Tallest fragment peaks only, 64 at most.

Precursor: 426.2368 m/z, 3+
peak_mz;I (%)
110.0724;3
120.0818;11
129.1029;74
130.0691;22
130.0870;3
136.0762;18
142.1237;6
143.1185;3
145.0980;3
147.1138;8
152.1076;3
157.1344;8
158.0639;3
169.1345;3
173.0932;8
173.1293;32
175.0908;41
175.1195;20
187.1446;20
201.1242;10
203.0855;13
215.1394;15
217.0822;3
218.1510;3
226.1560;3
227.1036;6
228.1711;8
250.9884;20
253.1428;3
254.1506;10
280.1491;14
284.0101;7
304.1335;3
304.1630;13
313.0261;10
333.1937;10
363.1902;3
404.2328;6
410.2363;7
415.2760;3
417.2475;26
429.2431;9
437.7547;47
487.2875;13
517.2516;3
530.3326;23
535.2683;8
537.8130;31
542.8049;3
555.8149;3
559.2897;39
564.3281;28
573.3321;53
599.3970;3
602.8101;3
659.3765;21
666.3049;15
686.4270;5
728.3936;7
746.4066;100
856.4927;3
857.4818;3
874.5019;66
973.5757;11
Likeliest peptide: MATVKSELIER
Conf.: confident
Mods: none
Formula: C54H97N15O18S
Calculated monoisotopic mass: 1275.6857 Da
Share of listed intensity explained: 60%
Backbone bonds with an ion: 10 of 10
From protein: L-lactate dehydrogenase A-like 6B (LDHAL6B, Q9BYZ2)
Taxon: Homo sapiens
Observed mass: 1275.689 Da
Stretches of unproven order: none
Identified fragments: 145.0980: internal-AT-CO, 173.0932: internal-AT, 173.1293: internal-TV-CO, 175.0908: a2+, 175.1195: y1+, 201.1242: internal-TV, 203.0855: b2+, 217.0822: internal-SE, 228.1711: internal-VK, 304.1335: b3+, 304.1630: y2+, 417.2475: y3+, 429.2431: y7-NH3++, 437.7547: y7++, 487.2875: y8++, 530.3326: y4+, 537.8130: y9++, 564.3281: y10-H2O++, 573.3321: y10++, 659.3765: y5+, 728.3936: y6-H2O+, 746.4066: y6+, 856.4927: y7-H2O+, 857.4818: y7-NH3+, 874.5019: y7+, 973.5757: y8+

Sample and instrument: The biological material was derived from Homo sapiens. Cleavage enzyme: trypsin. Fragmentation technique: HCD.